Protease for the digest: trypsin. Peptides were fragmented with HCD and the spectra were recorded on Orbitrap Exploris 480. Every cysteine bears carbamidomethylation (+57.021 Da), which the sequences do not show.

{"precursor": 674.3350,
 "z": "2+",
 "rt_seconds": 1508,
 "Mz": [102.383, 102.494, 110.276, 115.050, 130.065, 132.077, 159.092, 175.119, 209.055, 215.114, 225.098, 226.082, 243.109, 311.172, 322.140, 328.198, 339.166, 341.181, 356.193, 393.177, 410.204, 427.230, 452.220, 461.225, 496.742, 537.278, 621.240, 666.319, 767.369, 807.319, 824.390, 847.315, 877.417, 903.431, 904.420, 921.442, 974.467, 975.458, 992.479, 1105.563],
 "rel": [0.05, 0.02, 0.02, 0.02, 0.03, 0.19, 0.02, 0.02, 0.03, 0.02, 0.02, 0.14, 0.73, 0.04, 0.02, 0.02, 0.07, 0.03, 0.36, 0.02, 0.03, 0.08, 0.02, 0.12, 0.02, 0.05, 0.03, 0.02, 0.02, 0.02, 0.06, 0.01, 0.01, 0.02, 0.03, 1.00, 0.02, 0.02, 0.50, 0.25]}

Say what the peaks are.
mz,ion
175.119,y1
537.278,y5
666.319,y6
767.369,y7
824.390,y8
921.442,y9
461.225,y9^2
992.479,y10
496.742,y10^2
1105.563,y11
243.109,b2
356.193,b3
427.230,b4
903.431,y9-H2O
904.420,y9-NH3
452.220,y9-H2O^2
974.467,y10-H2O
975.458,y10-NH3
225.098,b2-H2O
226.082,b2-NH3
339.166,b3-NH3
410.204,b4-NH3
215.114,a2
328.198,a3
115.050,int(GG)

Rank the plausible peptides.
{"NQIAPGTEGGFTR": "99%"}